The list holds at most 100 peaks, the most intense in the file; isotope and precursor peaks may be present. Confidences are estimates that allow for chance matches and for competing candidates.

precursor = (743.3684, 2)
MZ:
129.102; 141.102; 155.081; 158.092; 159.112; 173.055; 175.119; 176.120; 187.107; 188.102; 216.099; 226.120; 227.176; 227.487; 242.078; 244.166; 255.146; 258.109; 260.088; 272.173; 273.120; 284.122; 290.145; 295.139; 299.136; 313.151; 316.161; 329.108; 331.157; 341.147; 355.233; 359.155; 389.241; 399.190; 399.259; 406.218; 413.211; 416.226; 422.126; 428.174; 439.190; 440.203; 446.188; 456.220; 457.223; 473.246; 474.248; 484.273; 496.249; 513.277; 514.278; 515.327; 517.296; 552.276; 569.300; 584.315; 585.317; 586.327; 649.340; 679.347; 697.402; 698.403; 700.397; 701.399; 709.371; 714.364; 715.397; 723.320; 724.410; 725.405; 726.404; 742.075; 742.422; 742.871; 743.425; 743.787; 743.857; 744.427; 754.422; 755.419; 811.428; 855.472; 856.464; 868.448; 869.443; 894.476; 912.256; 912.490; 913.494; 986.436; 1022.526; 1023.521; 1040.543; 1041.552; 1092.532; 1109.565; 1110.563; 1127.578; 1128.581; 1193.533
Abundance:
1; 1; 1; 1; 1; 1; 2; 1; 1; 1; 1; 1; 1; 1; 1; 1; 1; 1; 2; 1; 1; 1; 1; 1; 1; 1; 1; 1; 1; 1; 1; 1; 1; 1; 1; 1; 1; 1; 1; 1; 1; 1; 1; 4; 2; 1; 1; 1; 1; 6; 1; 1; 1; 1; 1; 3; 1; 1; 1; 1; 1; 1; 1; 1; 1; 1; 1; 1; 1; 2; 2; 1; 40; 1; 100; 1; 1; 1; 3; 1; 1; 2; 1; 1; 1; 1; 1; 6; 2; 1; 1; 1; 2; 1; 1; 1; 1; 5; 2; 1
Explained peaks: 513.277: y5, 912.490: y10, 1127.578: y12, 584.315: y6, 754.422: y8, 175.119: y1, 260.088: b3, 1128.581: y12 isotope, 1040.543: y11, 855.472: y9, 913.494: y10 isotope, 242.078: b3-H2O, 313.151: int APGS, 272.173: y2, 514.278: y5 isotope, 755.419: y8 isotope, 1041.552: y11 isotope, 697.402: y7, 341.147: b4-H2O, 1023.521: y11-NH3, 1109.565: y12-H2O, 1110.563: y12-H2O isotope, 159.112: int SV-CO, 216.099: int SQ, 894.476: y10-H2O, 496.249: y5-NH3, 585.317: y6 isotope, 226.120: int APG, 698.403: y7 isotope, 158.092: y1-NH3, 359.155: b4, 173.055: b2, 187.107: int SV, 255.146: y2-NH3, 176.120: y1 isotope, 1022.526: y11-H2O, 416.226: y4, 428.174: b5-H2O, 188.102: int SQ-CO, 273.120: int SQG, 446.188: b5, 155.081: int PG
First choice: GDSVSQGTGLAPGSPR - 99%
PTMs: none | Calculated monoisotopic mass: 1484.7219 Da | Mass error: +0.2 ppm | Share of listed intensity explained: 23% | Cleavages seen: 13 of 15 | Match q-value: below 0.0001 | Protein: Fibrinogen alpha chain (FGA, P02672) | Species: Bos taurus

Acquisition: The sample was sourced from Bos taurus. Experimental condition: strain: Holstein; material: rumen epithelium. enzyme=trypsin. Measured on Q Exactive HF (HCD).